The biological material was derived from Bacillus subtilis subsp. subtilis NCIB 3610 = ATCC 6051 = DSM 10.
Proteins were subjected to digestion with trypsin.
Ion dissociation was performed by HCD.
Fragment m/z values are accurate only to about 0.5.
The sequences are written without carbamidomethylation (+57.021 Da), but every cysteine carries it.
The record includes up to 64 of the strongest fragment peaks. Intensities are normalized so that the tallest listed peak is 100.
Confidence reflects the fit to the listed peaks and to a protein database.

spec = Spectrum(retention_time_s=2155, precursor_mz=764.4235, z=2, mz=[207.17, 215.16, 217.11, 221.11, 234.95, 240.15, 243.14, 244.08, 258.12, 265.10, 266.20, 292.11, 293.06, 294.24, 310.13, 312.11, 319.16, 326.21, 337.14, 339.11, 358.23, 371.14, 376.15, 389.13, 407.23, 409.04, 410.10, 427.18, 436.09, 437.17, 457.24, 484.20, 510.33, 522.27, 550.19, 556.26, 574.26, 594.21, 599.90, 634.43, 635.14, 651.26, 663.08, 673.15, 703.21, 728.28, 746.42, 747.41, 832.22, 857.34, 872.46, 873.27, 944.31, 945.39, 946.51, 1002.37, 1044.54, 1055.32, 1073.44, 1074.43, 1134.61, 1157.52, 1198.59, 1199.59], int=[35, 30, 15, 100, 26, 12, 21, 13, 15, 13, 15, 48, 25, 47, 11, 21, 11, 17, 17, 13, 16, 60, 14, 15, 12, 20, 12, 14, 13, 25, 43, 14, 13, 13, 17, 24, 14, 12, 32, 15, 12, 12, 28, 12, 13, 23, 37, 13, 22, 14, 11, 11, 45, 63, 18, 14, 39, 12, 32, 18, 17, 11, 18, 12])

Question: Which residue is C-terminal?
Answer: R, arginine.

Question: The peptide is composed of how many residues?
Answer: It contains 13 residues.

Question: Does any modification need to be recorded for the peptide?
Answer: The answer is no.

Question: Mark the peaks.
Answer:
215.16,a(2)
243.14,b(2)
371.14,b(3)
457.24,y(4)-H2O
484.20,b(4)
556.26,y(5)-H2O
574.26,y(5)
703.21,y(6)
945.39,y(8)
946.51,y(8) iso1
1044.54,y(9)
1157.52,y(10)

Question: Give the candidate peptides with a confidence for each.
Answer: IEQLVLEEVKGDR
Reliability: firm

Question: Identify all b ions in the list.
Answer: b2, b3 and b4.

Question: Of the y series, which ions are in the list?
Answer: y5, y6, y8, y9 and y10.